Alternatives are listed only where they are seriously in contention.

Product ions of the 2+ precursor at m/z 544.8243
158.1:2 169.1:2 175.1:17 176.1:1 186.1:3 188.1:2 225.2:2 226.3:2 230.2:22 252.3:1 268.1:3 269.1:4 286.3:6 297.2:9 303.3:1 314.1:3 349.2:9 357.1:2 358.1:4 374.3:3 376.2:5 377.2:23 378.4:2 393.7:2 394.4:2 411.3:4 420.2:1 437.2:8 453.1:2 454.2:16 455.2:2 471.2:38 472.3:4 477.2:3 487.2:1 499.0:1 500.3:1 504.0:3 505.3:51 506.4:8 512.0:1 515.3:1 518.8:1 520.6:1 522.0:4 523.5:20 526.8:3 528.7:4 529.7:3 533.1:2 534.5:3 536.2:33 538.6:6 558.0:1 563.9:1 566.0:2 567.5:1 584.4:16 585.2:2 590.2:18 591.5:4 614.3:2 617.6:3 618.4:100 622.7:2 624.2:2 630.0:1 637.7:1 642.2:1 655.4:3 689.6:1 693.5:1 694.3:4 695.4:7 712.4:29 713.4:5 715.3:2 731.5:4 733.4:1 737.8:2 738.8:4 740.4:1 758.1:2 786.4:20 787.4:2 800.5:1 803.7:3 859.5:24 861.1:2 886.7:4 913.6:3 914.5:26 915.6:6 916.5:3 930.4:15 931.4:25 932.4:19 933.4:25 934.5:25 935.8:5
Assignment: (tmt)-FQIPAQR
Conf.: near certain, 99%
Next best: none found
Mods: a TMT 6/10/11-plex tag on the N-terminus; Chemical formula: C47[13C]4H82N13[15N]O12; Theoretical neutral mass: 1087.6341 Da
Matched peaks: y1 (175.1), y3 (374.3), y4 (471.2), y5 (584.4), y6 (712.4), b1 (377.2), b2 (505.3), b3 (618.4), b5 (786.4), b6 (914.5), y4-NH3 (454.2), y6-NH3 (695.4), a1 (349.2), a2 (477.2), a3 (590.2), p-H2O++ (536.2), b1 M+1 (378.4), y4-NH3 M+1 (455.2), y4 M+1 (472.3), b2 M+1 (506.4), y5 M+1 (585.2), y6 M+1 (713.4), b5 M+1 (787.4), b6 M+1 (915.6)

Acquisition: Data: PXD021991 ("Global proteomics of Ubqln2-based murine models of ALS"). The study's record names Homo sapiens and Mus musculus. Experimental condition: material: hippocampus; tmt channels: Ubqln2 knockout and wild type littermates mixed; method: TMT10-plex SPS-MS3, Orbitrap Fusion; fraction: 1. The protease here was trypsin. Fragmentation used: CID. Fragment m/z values are accurate only to about 0.5.